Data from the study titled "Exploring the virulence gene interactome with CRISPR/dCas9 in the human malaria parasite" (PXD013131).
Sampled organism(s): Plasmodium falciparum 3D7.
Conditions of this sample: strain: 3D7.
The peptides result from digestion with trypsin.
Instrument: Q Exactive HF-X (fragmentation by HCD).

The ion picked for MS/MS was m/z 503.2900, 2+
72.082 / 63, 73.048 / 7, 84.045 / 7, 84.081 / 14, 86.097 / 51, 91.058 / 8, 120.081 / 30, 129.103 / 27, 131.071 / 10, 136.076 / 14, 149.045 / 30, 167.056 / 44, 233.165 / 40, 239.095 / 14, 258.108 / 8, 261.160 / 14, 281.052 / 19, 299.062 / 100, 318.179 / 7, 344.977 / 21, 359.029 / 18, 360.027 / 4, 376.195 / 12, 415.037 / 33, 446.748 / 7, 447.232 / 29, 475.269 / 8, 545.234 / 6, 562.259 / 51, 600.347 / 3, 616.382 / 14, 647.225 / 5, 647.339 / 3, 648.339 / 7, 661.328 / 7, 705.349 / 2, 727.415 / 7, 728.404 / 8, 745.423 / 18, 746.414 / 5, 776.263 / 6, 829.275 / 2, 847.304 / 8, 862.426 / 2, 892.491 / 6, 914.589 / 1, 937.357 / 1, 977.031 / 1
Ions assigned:
m/z 318.18: y(3)
m/z 616.38: y(6)
m/z 892.49: y(8)
m/z 446.75: y(8)^2+
m/z 261.16: b(2)
m/z 447.23: b(4)
m/z 745.42: b(7)
m/z 129.10: y(1)-H2O
m/z 727.42: b(7)-H2O
m/z 728.40: b(7)-NH3
m/z 233.17: a(2)
m/z 84.05: Imm-E-H2O
m/z 84.08: Imm-K-NH3
m/z 86.10: Imm-L/I
m/z 120.08: Imm-F
Possible peptides:
  LFEGLKGNK (85%)
  IFENIKNK (10%)
PTMs: none
Formula: C46H76N12O13
Precursor mass error: -0.0 ppm
Matched intensity: 35%
Backbone bonds with an ion: 6 of 8
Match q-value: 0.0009
Taxon: Plasmodium falciparum
Measured neutral mass: 1004.565 Da
Residues whose order the peaks leave open: L5-K6, N8-K9